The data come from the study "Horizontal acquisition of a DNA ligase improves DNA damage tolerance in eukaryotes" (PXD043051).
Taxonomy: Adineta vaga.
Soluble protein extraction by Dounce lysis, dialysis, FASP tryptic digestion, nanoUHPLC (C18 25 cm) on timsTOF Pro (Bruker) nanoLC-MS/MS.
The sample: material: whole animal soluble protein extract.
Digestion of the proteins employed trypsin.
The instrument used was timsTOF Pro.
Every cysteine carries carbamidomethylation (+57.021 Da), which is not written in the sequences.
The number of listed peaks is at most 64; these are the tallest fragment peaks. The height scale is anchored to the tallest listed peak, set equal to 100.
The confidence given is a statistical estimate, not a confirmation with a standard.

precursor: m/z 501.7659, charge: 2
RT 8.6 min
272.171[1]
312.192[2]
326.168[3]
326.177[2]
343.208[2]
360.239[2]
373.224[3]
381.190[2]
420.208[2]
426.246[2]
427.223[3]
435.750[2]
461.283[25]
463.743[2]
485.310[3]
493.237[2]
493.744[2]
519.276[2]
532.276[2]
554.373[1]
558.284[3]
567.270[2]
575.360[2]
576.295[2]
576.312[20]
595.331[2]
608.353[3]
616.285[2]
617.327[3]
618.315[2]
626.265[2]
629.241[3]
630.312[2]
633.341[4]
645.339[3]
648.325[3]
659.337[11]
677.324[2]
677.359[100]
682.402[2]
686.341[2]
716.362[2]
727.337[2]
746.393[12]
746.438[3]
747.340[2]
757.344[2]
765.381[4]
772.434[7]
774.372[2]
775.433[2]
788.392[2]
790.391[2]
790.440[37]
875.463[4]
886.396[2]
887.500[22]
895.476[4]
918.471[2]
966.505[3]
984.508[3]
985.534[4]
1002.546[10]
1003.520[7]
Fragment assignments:
ion	m/z
y3	360.239
y4	461.283
y5	576.312
y6	677.359
y7	790.440
y8	887.500
b3	326.168
b4	427.223
y3-NH3	343.208
y6-H2O	659.337
y7-H2O	772.434
int PIT	312.192
Proposed sequence: DPITDTGKR
Reliability: 99%
Formula: C41H71N13O16
Share of listed intensity explained: 62%
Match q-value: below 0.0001
Precursor neutral mass: 1001.517 Da